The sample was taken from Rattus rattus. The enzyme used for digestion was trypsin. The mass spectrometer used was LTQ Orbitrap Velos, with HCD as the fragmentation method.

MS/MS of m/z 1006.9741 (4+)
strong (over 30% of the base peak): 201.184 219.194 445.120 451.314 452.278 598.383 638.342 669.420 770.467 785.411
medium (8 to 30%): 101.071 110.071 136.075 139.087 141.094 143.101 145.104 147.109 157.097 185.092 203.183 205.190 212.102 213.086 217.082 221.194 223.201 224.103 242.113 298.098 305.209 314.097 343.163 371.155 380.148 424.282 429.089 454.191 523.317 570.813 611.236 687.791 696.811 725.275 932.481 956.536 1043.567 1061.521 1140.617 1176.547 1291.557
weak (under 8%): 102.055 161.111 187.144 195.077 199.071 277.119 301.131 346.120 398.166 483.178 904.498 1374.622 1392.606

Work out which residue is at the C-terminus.
Lysine, K.

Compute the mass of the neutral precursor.
It is 4023.867 Da, since (m/z − 1.00728) × 4 gives that value.

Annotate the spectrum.
y1 +K(itraq8) 451.314 | y2 +F 598.383 | y3 +A 669.420 | y4 +T 770.467 | y6 +GE 956.536 | y7 +S 1043.567 | y8 +P 1140.617 | y8++ 570.813 | b1 +(itraq8)-F 452.278 | b2 +A 523.317 | b3 +D 638.342 | b4 +F 785.411 | b5 +F 932.481 | b6 +E 1061.521 | b7 +D 1176.547 | b8 +D 1291.557 | b9 +T 1392.606 | b9-H2O 1374.622 | a1 424.282 | internal-PS-CO 157.097 | internal-PS 185.092 | internal-DT-H2O 199.071 | internal-NP 212.102 | internal-DT 217.082 | internal-PSG-H2O 224.103 | internal-PSG 242.113 | internal-FE 277.119 | internal-HC(cam) 298.098 | internal-YH 301.131 | internal-C(cam)NA 346.120 | internal-PSGE 371.155 | internal-SEY 380.148 | internal-HC(cam)NA 483.178 | immonium Q 101.071 | immonium E 102.055 | immonium H 110.071 | immonium Y 136.075 | cleaved tag 305.209

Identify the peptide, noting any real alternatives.
(itraq8)-FADFFEDDTISEYIYHC(cam)NAQNPSGETAFK(itraq8) (confidence 99%)

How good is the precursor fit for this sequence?
Error in ppm: -1.2 (calculated m/z 1006.9753).

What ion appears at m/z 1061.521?
The peak at m/z 1061.521 is the ion b6, which here means the first 6 residues (FADFFE), charge 1+.

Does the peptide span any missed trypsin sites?
Zero.